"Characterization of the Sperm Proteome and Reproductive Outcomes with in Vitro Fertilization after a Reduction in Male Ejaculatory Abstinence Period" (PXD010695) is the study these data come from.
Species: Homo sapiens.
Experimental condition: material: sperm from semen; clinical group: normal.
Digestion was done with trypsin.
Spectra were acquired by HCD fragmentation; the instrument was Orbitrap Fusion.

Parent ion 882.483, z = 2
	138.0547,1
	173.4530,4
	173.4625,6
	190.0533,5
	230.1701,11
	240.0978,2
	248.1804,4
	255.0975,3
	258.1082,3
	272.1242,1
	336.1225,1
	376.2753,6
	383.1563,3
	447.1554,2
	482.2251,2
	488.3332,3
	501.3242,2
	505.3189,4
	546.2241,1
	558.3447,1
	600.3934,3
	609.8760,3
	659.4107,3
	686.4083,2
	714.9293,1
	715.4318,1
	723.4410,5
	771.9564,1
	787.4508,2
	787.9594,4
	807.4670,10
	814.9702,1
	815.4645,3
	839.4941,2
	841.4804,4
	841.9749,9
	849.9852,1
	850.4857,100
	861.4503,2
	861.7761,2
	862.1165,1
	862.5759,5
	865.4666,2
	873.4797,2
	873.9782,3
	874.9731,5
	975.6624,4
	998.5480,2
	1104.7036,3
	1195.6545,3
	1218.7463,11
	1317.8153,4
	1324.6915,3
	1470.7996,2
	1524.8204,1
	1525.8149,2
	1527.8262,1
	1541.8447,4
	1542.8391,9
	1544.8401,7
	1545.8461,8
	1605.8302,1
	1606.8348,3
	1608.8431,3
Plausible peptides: {"[+42.0106]-M[+15.9949]EQVNELK[+229.1629]EK[+229.1629]": "99%"}
Mods: acetylation on the N-terminus, oxidation on M1, a TMT 6/10/11-plex tag on K8 and a TMT 6/10/11-plex tag on K10
Elemental formula: C70[13C]8H132N16[15N]2O25S
Calculated mass: 1762.9541 Da
Matched intensity: 62%
Backbone bonds with an ion: 9 of 9
From protein: Stress-induced-phosphoprotein 1 (STIP1, P31948)
Protein positions: 1-10
Taxon: Homo sapiens
Ion assignments:
190.05  b1
230.17  whole tag
255.10  b2-CH4SO
376.28  y1
383.16  b3-CH4SO
447.16  b3
482.23  b4-CH4SO
505.32  y2
546.22  b4
600.39  int ELK[+229.1629]
609.88  y6++
659.41  y7++
714.93  y8-NH3++
715.43  y8-NH3++ 13C
723.44  y8++
787.96  y9++
850.49  p-CH4SO++
862.58  y3
873.48  p-H2O++
873.98  p-NH3++
975.66  y4
1104.70  y5
1195.65  b8-CH4SO
1218.75  y6
1317.82  y7
1324.69  b9-CH4SO